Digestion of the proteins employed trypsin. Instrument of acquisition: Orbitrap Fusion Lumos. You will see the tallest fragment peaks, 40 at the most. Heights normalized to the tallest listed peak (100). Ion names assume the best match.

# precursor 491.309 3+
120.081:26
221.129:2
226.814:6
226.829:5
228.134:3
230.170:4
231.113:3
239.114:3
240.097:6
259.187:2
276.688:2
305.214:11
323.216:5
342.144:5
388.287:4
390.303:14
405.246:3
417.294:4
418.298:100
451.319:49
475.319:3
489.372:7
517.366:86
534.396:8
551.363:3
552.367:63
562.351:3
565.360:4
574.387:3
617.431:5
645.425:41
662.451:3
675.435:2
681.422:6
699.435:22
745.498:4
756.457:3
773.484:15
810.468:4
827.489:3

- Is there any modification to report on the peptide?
  Yes, record a TMTpro tag on the N-terminus and a TMTpro tag on K7.

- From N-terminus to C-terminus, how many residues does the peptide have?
  7 residues long.

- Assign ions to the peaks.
  451.319  y(1) +K(+304.21)
552.367  y(2) +T
276.688  y(2)^2
699.435  y(3) +F
827.489  y(4) +Q
418.298  b(1) +(+304.21)-L
517.366  b(2) +V
645.425  b(3) +Q
773.484  b(4) +Q
681.422  y(3)-H2O
810.468  y(4)-NH3
405.246  y(4)-H2O^2
756.457  b(4)-NH3
390.303  a(1)
489.372  a(2)
617.431  a(3)
228.134  int(VQ)
120.081  F immonium
305.214  tag ion

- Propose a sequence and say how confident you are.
  (+304.21)-LVQQFTK(+304.21) (0.99)

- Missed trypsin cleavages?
  No missed sites.

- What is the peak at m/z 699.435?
  The ion at m/z 699.435 is y(3), corresponding to the last 3 residues (FTK), charge 1+.